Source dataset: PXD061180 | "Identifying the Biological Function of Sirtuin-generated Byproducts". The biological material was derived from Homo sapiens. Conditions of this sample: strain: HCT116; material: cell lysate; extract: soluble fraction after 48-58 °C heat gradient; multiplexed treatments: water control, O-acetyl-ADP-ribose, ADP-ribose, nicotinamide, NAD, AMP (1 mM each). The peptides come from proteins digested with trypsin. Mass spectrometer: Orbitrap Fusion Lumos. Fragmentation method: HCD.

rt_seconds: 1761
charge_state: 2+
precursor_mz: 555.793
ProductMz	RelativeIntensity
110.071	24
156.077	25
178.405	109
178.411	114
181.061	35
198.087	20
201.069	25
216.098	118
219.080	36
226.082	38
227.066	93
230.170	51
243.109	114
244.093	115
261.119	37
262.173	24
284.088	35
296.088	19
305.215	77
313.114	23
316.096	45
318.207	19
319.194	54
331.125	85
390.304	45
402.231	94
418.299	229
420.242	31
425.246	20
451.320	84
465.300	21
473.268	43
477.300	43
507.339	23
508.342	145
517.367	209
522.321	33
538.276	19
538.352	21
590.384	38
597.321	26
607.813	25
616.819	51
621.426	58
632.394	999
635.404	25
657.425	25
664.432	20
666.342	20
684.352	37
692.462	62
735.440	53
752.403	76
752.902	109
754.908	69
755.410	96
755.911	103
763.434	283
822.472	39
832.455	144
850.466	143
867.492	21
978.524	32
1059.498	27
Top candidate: (+304.21)-LDVMSQN (confidence 90%); else (+304.21)-LVDMSQN (confidence 5%)
Molecular formula: C40[13C]7H80N10[15N]2O16S
Theoretical neutral mass: 1109.5711 Da
Intensity explained: 52%
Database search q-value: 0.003
Source protein: WD repeat-containing protein 46 (WDR46, O15213)
Organism: Homo sapiens
Termini: one end was not made by the enzyme
Order not shown by the fragments: D2-V3
Ion assignments, taking the likeliest candidate: b3 (632.394), b4 (763.434), b1 (418.299), b5-H2O (832.455), b5 (850.466), SQ internal (216.098), y2-NH3 (244.093), y2-H2O (243.109), y3-NH3 (331.125), tag ion (305.215), a4 (735.440), a1 (390.304), a5 (822.472), y2 (261.119), MS internal (219.080), b6 (978.524), MS-H2O internal (201.069), SQ-H2O internal (198.087)